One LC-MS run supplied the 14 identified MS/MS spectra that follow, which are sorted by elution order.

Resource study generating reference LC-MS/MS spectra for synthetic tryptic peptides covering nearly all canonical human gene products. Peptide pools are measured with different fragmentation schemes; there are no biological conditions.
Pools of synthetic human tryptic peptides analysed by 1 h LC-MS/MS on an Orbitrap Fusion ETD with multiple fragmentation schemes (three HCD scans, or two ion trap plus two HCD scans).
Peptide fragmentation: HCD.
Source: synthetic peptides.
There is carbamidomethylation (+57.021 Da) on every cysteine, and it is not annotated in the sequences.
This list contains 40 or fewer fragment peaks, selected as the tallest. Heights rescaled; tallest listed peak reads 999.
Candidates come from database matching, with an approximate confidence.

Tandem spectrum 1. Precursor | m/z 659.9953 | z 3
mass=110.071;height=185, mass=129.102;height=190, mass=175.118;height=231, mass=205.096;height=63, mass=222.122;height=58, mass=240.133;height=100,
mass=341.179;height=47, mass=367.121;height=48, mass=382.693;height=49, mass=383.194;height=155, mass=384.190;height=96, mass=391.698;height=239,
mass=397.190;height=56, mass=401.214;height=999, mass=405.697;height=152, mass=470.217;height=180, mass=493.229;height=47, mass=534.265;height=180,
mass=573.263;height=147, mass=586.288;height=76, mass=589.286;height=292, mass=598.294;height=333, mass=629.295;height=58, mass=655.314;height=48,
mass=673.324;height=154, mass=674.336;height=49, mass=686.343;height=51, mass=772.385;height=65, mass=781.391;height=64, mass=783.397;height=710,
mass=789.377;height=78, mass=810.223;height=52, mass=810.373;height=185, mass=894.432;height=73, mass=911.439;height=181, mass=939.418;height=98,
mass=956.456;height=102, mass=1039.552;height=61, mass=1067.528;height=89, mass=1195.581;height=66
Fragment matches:
y1: 175.118
y3: 401.214
y5: 573.263
y6: 686.343
y7: 783.397
y9: 1039.552
b5: 586.288
b6: 673.324
b7^2+: 405.697
b8: 939.418
b8^2+: 470.217
b9: 1067.528
b9^2+: 534.265
b10: 1195.581
b10^2+: 598.294
y3-NH3: 384.190
y7-H2O^2+: 383.194
y8-NH3: 894.432
b6-H2O: 655.314
b10-H2O^2+: 589.286
Imm-H: 110.071
Ranking:
1. TRAEQSHEKQPLGDPER: confident

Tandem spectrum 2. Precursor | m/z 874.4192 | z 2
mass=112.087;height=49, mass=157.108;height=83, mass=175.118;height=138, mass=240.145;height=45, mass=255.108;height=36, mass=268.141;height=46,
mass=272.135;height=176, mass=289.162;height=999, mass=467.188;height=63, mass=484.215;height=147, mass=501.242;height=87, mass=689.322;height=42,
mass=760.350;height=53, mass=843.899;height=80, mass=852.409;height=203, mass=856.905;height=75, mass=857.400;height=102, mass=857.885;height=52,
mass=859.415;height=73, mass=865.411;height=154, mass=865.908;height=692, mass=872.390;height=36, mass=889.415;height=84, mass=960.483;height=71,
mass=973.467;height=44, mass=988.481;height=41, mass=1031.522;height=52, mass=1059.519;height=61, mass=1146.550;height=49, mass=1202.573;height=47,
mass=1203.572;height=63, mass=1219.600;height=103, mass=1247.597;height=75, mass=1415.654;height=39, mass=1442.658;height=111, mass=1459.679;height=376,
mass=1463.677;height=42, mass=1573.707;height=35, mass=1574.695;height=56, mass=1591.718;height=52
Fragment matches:
y1: 175.118
y2: 289.162
y4: 501.242
y6: 689.322
y7: 760.350
y8: 859.415
y9: 973.467
y15: 1463.677
y16: 1591.718
b9: 889.415
b10: 988.481
b11: 1059.519
b12: 1146.550
b13: 1247.597
b15: 1459.679
b16: 1573.707
y1-H2O: 157.108
y2-NH3: 272.135
y4-NH3: 484.215
y16-NH3: 1574.695
b2-NH3: 268.141
b9-NH3: 872.390
b15-NH3: 1442.658
a10: 960.483
a11: 1031.522
a13: 1219.600
precursor-H2O^2+: 865.411
precursor-NH3^2+: 865.908
Imm-R-NH3: 112.087
Ranking:
1. RQSSGSATNVASTPDNR: confident

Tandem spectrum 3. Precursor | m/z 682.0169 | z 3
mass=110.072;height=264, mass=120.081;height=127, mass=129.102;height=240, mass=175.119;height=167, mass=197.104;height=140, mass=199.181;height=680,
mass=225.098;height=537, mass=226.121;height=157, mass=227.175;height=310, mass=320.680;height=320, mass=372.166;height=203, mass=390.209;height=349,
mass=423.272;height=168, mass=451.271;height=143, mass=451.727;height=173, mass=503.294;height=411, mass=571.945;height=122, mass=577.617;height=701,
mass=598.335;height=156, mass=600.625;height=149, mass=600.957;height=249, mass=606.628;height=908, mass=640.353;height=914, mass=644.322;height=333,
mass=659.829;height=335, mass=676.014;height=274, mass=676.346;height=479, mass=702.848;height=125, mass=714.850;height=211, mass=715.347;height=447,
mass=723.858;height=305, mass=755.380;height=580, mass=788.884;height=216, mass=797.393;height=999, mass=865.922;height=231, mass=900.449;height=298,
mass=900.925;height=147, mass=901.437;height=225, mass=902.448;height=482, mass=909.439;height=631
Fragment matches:
y1: 175.119
y3: 390.209
y4: 503.294
y5: 640.353
y5^2+: 320.680
y6: 755.380
y7: 902.448
y7^2+: 451.727
y11^2+: 659.829
y12^2+: 723.858
y13^2+: 797.393
y14^2+: 865.922
y14^3+: 577.617
y15^2+: 909.439
y15^3+: 606.628
y16^3+: 644.322
b2: 227.175
b4: 451.271
b5: 598.335
b12^2+: 702.848
y12-H2O^2+: 714.850
y12-NH3^2+: 715.347
y13-NH3^2+: 788.884
y15-NH3^2+: 900.925
a2: 199.181
a4: 423.272
precursor-H2O^3+: 676.014
precursor-NH3^3+: 676.346
int SH-CO: 197.104
int SH: 225.098
int SHF: 372.166
Imm-H: 110.072
Imm-F: 120.081
Ranking:
1. LLSHFQSSNKFDHLTNR: confident

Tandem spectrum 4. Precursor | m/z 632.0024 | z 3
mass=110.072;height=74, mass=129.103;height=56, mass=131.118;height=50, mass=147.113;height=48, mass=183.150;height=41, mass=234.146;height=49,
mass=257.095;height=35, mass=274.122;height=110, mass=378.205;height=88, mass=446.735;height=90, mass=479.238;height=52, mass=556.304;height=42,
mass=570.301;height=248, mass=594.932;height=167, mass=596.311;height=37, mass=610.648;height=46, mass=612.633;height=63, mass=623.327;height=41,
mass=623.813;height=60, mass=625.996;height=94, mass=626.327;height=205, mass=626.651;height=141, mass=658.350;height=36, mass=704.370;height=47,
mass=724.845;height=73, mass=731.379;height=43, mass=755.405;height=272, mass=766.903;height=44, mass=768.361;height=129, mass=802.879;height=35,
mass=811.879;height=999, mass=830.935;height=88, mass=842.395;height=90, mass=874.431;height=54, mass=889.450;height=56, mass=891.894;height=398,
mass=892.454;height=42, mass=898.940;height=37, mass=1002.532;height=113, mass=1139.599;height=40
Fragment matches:
y1: 147.113
y2: 234.146
y6: 658.350
y7: 755.405
y7^2+: 378.205
y8: 892.454
y8^2+: 446.735
b6: 704.370
b8: 889.450
b9: 1002.532
b10: 1139.599
b10^2+: 570.301
b13^2+: 731.379
b14^2+: 766.903
b15^2+: 830.935
b16^2+: 874.431
y1-H2O: 129.103
precursor-H2O^3+: 625.996
precursor-NH3^3+: 626.327
Imm-H: 110.072
Ranking:
1. RFSALEQGIHPPQAQSK: confident

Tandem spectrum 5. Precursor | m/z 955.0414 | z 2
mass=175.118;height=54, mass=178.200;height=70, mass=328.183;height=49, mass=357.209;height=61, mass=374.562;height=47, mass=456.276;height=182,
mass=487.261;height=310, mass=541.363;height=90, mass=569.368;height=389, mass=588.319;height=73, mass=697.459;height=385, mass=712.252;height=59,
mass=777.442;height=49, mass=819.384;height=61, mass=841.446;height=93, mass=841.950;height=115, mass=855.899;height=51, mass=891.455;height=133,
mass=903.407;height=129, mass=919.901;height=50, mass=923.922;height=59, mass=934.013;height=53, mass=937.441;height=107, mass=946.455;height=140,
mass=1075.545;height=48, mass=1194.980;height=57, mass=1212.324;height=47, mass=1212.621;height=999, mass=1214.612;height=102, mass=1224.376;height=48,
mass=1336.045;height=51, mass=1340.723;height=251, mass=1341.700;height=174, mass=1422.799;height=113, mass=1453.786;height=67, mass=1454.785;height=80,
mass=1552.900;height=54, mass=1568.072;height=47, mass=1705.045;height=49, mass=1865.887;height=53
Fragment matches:
y1: 175.118
y4: 487.261
y8: 903.407
y11: 1212.621
y12: 1340.723
y13: 1453.786
y14: 1552.900
y15^2+: 841.446
b3: 357.209
b4: 456.276
b5: 569.368
b6: 697.459
b13: 1422.799
a5: 541.363
int VEV: 328.183
y15^2+ M+1: 841.950
y13 M+1: 1454.785
Ranking:
1. KVEVIKPLVAETDTPNR: confident

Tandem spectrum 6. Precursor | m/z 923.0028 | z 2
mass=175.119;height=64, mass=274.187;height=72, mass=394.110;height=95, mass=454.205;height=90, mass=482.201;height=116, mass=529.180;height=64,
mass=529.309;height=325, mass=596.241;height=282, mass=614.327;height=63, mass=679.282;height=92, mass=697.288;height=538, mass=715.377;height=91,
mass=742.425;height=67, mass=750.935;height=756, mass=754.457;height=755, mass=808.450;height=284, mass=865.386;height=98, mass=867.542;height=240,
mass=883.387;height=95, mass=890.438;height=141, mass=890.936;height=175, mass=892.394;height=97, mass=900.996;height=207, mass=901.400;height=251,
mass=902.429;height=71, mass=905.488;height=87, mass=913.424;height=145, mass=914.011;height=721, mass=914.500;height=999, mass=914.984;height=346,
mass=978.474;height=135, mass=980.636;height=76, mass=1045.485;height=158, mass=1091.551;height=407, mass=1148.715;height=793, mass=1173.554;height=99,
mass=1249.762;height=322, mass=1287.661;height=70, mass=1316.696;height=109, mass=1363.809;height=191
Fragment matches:
y1: 175.119
y5: 529.309
y7: 754.457
y8: 867.542
y9: 980.636
y11: 1148.715
y12: 1249.762
y13: 1363.809
y14^2+: 750.935
y15^2+: 808.450
b4: 482.201
b5: 596.241
b6: 697.288
b8: 865.386
b9: 978.474
b10: 1091.551
b12: 1316.696
y14-NH3^2+: 742.425
b6-H2O: 679.282
a4: 454.205
Ranking:
1. TQDHNTPALLPKPSLGR: confident

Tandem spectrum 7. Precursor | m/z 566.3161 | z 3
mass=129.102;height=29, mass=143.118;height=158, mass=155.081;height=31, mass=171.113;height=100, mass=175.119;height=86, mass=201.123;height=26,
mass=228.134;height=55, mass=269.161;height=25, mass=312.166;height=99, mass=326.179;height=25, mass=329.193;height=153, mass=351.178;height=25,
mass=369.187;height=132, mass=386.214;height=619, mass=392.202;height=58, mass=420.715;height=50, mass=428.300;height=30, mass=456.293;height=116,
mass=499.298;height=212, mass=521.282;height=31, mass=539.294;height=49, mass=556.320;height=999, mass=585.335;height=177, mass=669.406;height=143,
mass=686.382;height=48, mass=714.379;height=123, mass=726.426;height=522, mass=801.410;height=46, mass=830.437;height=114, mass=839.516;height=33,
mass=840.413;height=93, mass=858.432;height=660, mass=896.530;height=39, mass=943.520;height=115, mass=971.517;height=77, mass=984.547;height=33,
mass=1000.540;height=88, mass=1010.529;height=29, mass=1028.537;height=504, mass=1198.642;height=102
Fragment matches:
y1: 175.119
y3: 329.193
y4: 386.214
y5: 499.298
y6: 556.320
y7: 669.406
y8: 726.426
y9: 839.516
y10: 896.530
b4: 456.293
b5: 585.335
b6: 714.379
b7: 801.410
b8: 858.432
b9: 971.517
b10: 1028.537
b12: 1198.642
y3-NH3: 312.166
y4-NH3: 369.187
y6-NH3: 539.294
b7-H2O^2+: 392.202
b8-H2O: 840.413
b8-H2O^2+: 420.715
b10-H2O: 1010.529
a4: 428.300
a6: 686.382
a8: 830.437
a9: 943.520
a10: 1000.540
int GL-CO: 143.118
int GP: 155.081
int GL: 171.113
int LS: 201.123
int GLG: 228.134
Ranking:
1. RLSVEESGLGLGLGPGR: confident

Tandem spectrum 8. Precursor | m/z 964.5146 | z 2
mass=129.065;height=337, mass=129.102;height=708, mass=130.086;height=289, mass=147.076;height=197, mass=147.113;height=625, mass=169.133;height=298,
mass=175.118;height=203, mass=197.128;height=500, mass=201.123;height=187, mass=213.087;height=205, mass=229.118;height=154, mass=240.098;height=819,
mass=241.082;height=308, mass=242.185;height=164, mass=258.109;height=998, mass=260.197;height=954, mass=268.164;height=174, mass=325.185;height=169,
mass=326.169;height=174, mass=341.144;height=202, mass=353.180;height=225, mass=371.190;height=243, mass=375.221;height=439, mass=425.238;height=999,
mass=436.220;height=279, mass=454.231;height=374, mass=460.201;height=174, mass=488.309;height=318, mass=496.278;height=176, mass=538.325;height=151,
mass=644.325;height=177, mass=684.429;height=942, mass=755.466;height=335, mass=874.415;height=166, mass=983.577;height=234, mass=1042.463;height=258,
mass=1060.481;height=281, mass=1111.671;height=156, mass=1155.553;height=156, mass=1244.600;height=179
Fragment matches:
y1: 147.113
y2: 260.197
y3: 375.221
y4: 488.309
y6: 684.429
y7: 755.466
y9: 983.577
y10: 1111.671
b2: 258.109
b3: 371.190
b9: 1060.481
b11: 1244.600
y1-H2O: 129.102
y1-NH3: 130.086
y2-H2O: 242.185
b2-H2O: 240.098
b2-NH3: 241.082
b3-H2O: 353.180
b4-H2O: 454.231
b9-H2O: 1042.463
b10-H2O: 1155.553
int PV-CO: 169.133
int PV: 197.128
int DI-CO: 201.123
int DI: 229.118
int APV: 268.164
int PVLD: 425.238
int TDKD: 460.201
int PVLDL: 538.325
Ranking:
1. EQLTETDKDIAPVLDLK: confident

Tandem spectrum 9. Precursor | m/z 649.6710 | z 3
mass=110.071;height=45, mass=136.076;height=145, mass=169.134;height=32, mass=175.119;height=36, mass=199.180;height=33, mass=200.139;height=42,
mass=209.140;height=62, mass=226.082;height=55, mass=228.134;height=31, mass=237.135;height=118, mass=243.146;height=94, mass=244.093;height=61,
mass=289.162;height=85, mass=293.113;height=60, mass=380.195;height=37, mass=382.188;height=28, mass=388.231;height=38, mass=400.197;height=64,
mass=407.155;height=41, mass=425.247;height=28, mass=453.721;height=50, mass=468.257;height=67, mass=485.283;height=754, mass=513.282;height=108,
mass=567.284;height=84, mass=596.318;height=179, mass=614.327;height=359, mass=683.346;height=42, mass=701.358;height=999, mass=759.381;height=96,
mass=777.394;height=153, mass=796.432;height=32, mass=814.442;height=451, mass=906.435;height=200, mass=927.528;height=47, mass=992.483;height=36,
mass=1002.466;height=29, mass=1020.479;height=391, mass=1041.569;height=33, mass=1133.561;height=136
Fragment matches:
y1: 175.119
y3: 289.162
y4: 388.231
y5: 485.283
y5^2+: 243.146
y7: 701.358
y8: 814.442
y9: 927.528
y10: 1041.569
b2: 237.135
b3: 400.197
b4: 513.282
b5: 614.327
b6: 777.394
b7: 906.435
b7^2+: 453.721
b8: 1020.479
b9: 1133.561
b9^2+: 567.284
y5-NH3: 468.257
y7-H2O: 683.346
y8-H2O: 796.432
b3-H2O: 382.188
b5-H2O: 596.318
b6-H2O: 759.381
b6-H2O^2+: 380.195
b8-H2O: 1002.466
a2: 209.140
a8: 992.483
int NL-CO: 200.139
int EN-H2O: 226.082
int NL: 228.134
int EN: 244.093
int YE: 293.113
int YEN: 407.155
Imm-H: 110.071
Imm-Y: 136.076
Ranking:
1. HVYLTYENLLSEPVGGR: confident

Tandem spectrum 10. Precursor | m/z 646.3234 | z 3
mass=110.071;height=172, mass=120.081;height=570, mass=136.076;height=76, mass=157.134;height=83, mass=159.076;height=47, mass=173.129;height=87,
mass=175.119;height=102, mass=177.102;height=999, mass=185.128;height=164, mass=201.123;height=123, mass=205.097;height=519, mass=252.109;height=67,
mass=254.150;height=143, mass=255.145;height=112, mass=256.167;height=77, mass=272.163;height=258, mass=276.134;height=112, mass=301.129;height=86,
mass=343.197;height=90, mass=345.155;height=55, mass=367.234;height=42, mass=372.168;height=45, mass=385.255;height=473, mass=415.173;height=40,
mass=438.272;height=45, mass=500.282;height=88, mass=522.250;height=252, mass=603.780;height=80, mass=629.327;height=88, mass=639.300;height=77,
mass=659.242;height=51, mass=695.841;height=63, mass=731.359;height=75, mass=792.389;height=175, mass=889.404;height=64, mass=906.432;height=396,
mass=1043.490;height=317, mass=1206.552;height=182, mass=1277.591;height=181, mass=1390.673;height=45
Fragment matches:
y1: 175.119
y3: 385.255
y4: 500.282
y5: 629.327
y6: 792.389
y7: 906.432
y8: 1043.490
y8^2+: 522.250
y9: 1206.552
y9^2+: 603.780
y10: 1277.591
y10^2+: 639.300
y11: 1390.673
y11^2+: 695.841
y12^2+: 731.359
b2: 205.097
b3: 276.134
y2-NH3: 255.145
y7-NH3: 889.404
b4-H2O: 345.155
a2: 177.102
int LA-CO: 157.134
int AS: 159.076
int SL-CO: 173.129
int LA: 185.128
int SL: 201.123
int HN: 252.109
int ASL-H2O: 254.150
int ALA: 256.167
int ASL: 272.163
int YH: 301.129
int ASLA: 343.197
int AYH: 372.168
int YHN: 415.173
Imm-H: 110.071
Imm-F: 120.081
Imm-Y: 136.076
Ranking:
1. GFASLALAYHNYEDLPR: confident

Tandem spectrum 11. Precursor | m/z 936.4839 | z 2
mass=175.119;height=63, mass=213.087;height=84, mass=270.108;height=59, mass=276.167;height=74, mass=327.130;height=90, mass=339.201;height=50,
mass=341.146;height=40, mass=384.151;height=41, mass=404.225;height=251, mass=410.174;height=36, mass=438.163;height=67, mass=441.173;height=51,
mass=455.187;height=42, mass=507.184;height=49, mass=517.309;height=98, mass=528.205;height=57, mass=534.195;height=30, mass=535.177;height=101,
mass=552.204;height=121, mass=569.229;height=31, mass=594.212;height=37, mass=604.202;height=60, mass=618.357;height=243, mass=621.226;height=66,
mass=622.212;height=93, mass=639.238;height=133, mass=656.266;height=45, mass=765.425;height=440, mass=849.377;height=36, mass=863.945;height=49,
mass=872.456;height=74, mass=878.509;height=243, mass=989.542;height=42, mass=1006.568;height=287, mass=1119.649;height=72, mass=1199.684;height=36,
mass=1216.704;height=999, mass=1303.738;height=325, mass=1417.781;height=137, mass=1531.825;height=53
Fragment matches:
y1: 175.119
y2: 276.167
y3: 404.225
y4: 517.309
y5: 618.357
y6: 765.425
y7: 878.509
y8: 1006.568
y9: 1119.649
y10: 1216.704
y11: 1303.738
y12: 1417.781
y13: 1531.825
y15^2+: 872.456
b4: 341.146
b5: 455.187
b6: 569.229
b7: 656.266
y8-NH3: 989.542
y10-NH3: 1199.684
y15-NH3^2+: 863.945
b5-NH3: 438.163
b6-NH3: 552.204
b7-NH3: 639.238
b9-NH3: 849.377
int PD: 213.087
int GPD: 270.108
int PDN: 327.130
int PIQ: 339.201
int GPDN: 384.151
int PDNN: 441.173
int PDNNS: 528.205
Ranking:
1. AGPDNNSPIQIFTIQTR: confident

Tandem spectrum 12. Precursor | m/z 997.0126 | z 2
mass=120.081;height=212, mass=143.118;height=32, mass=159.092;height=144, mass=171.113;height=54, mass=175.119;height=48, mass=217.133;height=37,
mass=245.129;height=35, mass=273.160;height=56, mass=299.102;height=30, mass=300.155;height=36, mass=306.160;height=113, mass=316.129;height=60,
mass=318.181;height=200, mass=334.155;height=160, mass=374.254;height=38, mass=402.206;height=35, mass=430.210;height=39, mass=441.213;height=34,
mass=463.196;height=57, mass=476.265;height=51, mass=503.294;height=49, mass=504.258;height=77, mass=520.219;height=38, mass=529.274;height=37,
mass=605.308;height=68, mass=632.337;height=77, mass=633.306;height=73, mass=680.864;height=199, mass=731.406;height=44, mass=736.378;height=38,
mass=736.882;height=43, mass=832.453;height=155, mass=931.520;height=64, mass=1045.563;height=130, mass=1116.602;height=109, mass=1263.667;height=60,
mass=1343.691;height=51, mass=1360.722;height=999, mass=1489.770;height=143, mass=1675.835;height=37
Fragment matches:
y1: 175.119
y3: 374.254
y4: 503.294
y5: 632.337
y6: 731.406
y7: 832.453
y8: 931.520
y9: 1045.563
y10: 1116.602
y11: 1263.667
y12: 1360.722
y12^2+: 680.864
y13: 1489.770
y14: 1675.835
b2: 171.113
b3: 318.181
b4: 504.258
b5: 633.306
y13-H2O^2+: 736.378
a2: 143.118
a4: 476.265
a5: 605.308
int PF-CO: 217.133
int PF: 245.129
int FW-CO: 306.160
int WE: 316.129
int FW: 334.155
int PFAN: 430.210
int FWE: 463.196
int PFANV: 529.274
Imm-F: 120.081
Imm-W: 159.092
y13-H2O^2+ M+1: 736.882
Ranking:
1. GIFWEPFANVTVEEAKR: confident

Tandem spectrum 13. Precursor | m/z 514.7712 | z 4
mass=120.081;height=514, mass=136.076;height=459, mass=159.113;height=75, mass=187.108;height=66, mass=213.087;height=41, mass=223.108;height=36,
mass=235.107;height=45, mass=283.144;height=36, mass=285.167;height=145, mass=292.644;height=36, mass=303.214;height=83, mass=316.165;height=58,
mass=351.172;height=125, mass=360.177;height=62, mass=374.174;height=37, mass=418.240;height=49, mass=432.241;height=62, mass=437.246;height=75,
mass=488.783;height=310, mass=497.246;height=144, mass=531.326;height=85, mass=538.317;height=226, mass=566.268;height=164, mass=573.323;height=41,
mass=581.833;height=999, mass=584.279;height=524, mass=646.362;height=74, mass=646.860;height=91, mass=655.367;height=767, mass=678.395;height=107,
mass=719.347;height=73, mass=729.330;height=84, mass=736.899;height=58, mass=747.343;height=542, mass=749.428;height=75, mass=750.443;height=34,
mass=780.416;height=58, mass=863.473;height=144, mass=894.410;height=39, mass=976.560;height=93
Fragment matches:
y2: 303.214
y3: 418.240
y4: 531.326
y5: 678.395
y6: 749.428
y7: 863.473
y7^2+: 432.241
y8: 976.560
y8^2+: 488.783
y9^2+: 538.317
y10^2+: 581.833
y11^2+: 655.367
y11^3+: 437.246
y12^2+: 736.899
y13^2+: 780.416
b2: 285.167
b4: 497.246
b5: 584.279
b5^2+: 292.644
b6: 747.343
b6^2+: 374.174
b7: 894.410
y10-NH3^2+: 573.323
y11-H2O^2+: 646.362
y11-NH3^2+: 646.860
b5-H2O: 566.268
b6-H2O: 729.330
a6: 719.347
int SV-CO: 159.113
int SV: 187.108
int PD: 213.087
int FS: 235.107
Imm-F: 120.081
Imm-Y: 136.076
Ranking:
1. RQPDSYFSVLNAFIDRK: confident

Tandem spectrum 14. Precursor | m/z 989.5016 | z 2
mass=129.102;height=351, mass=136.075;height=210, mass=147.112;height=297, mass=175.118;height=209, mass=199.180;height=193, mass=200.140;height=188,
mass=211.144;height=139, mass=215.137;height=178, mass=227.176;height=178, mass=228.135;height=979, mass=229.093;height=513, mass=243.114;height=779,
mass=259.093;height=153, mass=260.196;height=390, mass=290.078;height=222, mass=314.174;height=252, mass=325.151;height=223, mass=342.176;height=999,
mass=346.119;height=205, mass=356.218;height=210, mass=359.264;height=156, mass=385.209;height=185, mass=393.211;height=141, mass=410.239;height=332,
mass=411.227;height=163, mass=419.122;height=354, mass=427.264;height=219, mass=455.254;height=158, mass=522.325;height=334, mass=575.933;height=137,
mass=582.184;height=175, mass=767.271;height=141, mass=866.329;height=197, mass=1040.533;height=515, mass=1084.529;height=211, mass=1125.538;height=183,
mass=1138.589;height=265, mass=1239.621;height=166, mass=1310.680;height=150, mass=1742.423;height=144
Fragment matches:
y1: 147.112
y2: 260.196
y3: 359.264
y4: 522.325
b2: 228.135
b3: 342.176
b4: 455.254
y1-H2O: 129.102
b3-NH3: 325.151
a2: 200.140
a4: 427.264
int GQC: 346.119
int CEE: 419.122
int CEEY: 582.184
Imm-Y: 136.075
Ranking:
1. INNLLDAVGQCEEYVLK: confident